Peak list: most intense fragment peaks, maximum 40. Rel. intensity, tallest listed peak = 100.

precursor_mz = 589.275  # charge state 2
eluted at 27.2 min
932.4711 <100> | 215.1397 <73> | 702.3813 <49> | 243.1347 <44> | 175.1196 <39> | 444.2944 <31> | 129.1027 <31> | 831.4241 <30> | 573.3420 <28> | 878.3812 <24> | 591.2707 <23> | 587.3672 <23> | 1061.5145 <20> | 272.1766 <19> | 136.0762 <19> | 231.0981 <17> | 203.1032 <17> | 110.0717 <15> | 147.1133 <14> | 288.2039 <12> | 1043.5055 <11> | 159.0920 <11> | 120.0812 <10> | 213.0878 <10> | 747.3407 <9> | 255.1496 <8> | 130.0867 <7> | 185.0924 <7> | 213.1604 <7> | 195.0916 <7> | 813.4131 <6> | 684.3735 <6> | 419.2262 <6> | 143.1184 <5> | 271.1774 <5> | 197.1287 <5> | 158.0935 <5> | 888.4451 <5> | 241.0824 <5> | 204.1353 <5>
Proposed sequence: WIMGNASGGER
ID confidence: 90%
Modified residues: none
Calculated mass: 1176.5346 Da
Share of listed intensity explained: 14%
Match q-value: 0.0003
Residues whose order the peaks leave open: W1-I2, G4-E10
Peak labels:
y1-NH3: 158.0935
imm W: 159.0920
y1: 175.1196
a2: 272.1766
y8: 747.3407
y9: 878.3812

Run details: Peptides were produced with trypsin as the protease. Fragmentation by HCD.